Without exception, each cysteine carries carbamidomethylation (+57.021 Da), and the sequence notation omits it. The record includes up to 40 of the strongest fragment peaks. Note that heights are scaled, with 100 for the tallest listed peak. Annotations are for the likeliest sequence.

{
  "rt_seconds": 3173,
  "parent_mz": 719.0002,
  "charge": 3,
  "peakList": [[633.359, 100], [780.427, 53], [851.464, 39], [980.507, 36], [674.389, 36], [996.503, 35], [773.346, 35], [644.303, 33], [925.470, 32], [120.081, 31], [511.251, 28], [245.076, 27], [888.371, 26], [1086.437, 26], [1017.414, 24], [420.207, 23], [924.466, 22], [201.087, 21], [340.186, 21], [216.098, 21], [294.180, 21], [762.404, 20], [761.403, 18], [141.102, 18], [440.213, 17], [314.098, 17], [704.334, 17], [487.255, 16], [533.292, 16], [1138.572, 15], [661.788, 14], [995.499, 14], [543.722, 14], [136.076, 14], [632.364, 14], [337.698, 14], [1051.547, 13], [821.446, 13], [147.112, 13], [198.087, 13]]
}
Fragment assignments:
y1 +K: 147.112
y2 +F: 294.180
y5 +PLE: 633.359
y6 +F: 780.427
y7 +A: 851.464
y8 +E: 980.507
y9 +A: 1051.547
y10 +S: 1138.572
b6: 644.303
b7 +E: 773.346
b8 +D: 888.371
b9 +E: 1017.414
b10-H2O: 1086.437
internal-AE: 201.087
internal-ED: 245.076
internal-PLE: 340.186
internal-FPLE: 487.255
immonium F: 120.081
immonium Y: 136.076
Sequences that fit:
* [+42.0106]-VYPNGAEDESAEAFPLEFK - high
PTMs: acetylation on the N-terminus; Backbone bonds with an ion: 11 of 18; From protein: Pro-opiomelanocortin (POMC, P01189); Protein's organism: Homo sapiens; Observed mass: 2153.979 Da

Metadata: The sample was sourced from Homo sapiens. Peptides were generated by digestion with trypsin. These are HCD spectra.